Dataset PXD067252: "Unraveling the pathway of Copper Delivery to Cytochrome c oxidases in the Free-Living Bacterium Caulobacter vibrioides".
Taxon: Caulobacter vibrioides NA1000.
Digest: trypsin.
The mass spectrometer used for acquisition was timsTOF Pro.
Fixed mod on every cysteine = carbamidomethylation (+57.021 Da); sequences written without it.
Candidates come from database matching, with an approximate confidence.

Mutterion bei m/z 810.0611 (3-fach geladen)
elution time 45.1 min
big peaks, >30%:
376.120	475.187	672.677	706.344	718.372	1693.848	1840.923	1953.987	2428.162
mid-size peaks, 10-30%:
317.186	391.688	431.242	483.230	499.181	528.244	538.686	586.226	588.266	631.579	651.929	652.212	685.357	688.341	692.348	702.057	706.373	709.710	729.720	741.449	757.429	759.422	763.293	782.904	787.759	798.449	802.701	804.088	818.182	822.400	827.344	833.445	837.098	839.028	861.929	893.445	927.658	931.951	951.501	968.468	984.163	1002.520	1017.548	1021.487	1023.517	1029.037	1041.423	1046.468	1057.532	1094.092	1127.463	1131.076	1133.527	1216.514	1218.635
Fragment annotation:
m/z 1002.520: y9
m/z 718.372: y13^2+
m/z 782.904: y14^2+ +E
m/z 1693.848: y15 +E
m/z 1840.923: y16 +F
m/z 1953.987: y17 +I
m/z 376.120: b3 +MDE
m/z 475.187: b4 +V
m/z 588.266: b5 +I
m/z 2428.162: precursor
Peptide matches: {"MDEVIFEEFKGTGNSEIVLDR": "90%"}
Modified residues: none | Calculated mass: 2427.1628 Da | Explained intensity: 33% | Cleavages seen: 7 of 20 | Protein: Transcription termination factor Rho (rho, A0A0H3CG88) | Species: Caulobacter vibrioides | Order taken from the database: M1-E3, F9-T12, G13-R21